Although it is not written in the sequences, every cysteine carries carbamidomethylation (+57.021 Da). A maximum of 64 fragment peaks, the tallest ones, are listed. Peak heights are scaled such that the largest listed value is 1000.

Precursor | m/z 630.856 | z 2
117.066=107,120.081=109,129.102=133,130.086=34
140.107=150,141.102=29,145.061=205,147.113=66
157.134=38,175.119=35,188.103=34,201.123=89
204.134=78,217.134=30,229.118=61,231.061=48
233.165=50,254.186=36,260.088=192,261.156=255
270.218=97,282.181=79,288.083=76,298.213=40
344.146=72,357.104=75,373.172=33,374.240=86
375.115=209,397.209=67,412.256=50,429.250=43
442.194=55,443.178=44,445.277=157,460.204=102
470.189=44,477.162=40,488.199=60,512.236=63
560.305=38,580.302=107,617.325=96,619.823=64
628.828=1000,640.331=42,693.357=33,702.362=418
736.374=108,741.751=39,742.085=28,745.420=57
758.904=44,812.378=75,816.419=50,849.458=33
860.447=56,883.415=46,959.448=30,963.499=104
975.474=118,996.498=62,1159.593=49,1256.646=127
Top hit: unidentified

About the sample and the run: Organisms in this study: Escherichia coli and Homo sapiens. Recorded for this sample: strain: A549; material: cells; treatment: no fixation; dose: 1 mM labeling reagent; time: 30 min labeling; medium: Ham's F-12K with 10% FBS. The proteins underwent trypsin digestion. Spectra were acquired by HCD fragmentation; the instrument was Orbitrap Eclipse.